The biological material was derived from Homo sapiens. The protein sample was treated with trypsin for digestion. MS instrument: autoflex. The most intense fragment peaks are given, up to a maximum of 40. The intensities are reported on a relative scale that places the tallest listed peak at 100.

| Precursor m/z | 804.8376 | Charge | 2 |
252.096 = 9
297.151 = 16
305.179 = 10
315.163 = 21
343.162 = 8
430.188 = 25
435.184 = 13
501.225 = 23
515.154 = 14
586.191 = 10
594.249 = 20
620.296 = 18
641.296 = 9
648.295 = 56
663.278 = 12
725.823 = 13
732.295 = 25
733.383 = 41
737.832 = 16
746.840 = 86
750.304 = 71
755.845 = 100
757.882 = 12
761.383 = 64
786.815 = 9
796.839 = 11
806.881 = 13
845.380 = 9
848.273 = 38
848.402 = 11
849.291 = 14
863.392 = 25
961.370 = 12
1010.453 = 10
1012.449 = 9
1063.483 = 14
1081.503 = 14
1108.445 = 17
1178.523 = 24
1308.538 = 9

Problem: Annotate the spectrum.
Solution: {"y3": 305.18, "y5": 594.25, "y7": 848.27, "y8": 961.37, "y9": 1108.45, "b3": 315.16, "b4": 430.19, "b5": 501.23, "b6": 648.30, "b7": 761.38, "b8": 848.40, "y6-H3PO4": 663.28, "y7-H3PO4": 750.30, "y8-H3PO4": 863.39, "y9-H3PO4": 1010.45, "y10-H3PO4": 1081.50, "b3-H2O": 297.15, "a6": 620.30, "a7": 733.38, "p-H3PO4^2": 755.85}

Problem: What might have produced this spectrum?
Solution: GKEDAFISS[Phospho]C[Carbamidomethyl]ESAK [0.98]

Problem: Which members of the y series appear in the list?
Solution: y3, y5, y7, y8 and y9.